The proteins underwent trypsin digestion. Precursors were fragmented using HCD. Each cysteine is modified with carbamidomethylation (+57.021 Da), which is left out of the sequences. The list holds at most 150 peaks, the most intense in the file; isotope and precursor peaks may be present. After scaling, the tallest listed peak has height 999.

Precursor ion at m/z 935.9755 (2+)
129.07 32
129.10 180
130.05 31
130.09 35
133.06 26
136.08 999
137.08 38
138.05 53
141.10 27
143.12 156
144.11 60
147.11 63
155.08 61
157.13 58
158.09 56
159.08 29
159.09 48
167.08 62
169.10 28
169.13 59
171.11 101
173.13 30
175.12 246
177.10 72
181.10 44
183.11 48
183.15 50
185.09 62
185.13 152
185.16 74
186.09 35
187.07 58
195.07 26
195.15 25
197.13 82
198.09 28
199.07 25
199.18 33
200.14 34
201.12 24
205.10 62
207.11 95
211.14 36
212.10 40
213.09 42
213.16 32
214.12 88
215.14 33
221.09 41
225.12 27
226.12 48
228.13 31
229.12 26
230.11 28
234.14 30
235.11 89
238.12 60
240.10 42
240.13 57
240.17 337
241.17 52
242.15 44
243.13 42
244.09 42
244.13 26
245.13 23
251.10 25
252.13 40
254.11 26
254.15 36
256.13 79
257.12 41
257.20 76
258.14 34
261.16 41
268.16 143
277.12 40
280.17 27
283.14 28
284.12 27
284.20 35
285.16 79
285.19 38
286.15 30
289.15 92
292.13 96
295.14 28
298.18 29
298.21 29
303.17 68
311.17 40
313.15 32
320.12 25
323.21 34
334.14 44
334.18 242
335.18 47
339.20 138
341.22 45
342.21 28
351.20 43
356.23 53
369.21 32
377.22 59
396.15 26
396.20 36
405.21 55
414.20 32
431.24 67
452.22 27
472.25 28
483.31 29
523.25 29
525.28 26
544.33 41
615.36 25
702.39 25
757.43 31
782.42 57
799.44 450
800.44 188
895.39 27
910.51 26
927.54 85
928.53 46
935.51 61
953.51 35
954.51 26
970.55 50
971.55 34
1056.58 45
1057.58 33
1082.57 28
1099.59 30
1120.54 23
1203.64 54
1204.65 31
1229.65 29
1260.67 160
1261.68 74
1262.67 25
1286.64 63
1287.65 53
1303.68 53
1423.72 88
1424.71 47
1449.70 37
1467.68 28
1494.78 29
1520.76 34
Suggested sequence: GIYAYGFEK[Carbamyl]PSAIQQR
How sure: medium
Not ruled out: -
Fragment annotation: 136.08 is immonium Y; 137.08 is immonium Y isotope; 143.12 is a2; 158.09 is y1-NH3; 171.11 is b2; 175.12 is y1; 238.12 is int(PSA-H2O); 256.13 is int(PSA); 286.15 is y2-NH3; 292.13 is int(AYG); 303.17 is y2; 334.14 is int(GFE); 334.18 is b3; 335.18 is b3 isotope; 369.21 is int(PSAI); 377.22 is a4; 405.21 is b4; 414.20 is y3-NH3; 431.24 is y3; 544.33 is y4; 615.36 is y5; 702.39 is y6; 782.42 is y7-NH3; 799.44 is y7; 800.44 is y7 isotope; 953.51 is y8-NH3; 954.51 is y8-NH3 isotope; 970.55 is y8; 971.55 is y8 isotope; 1099.59 is y9; 1286.64 is y11-NH3; 1287.65 is y11-NH3 isotope; 1303.68 is y11; 1449.70 is y12-NH3; 1520.76 is y13-NH3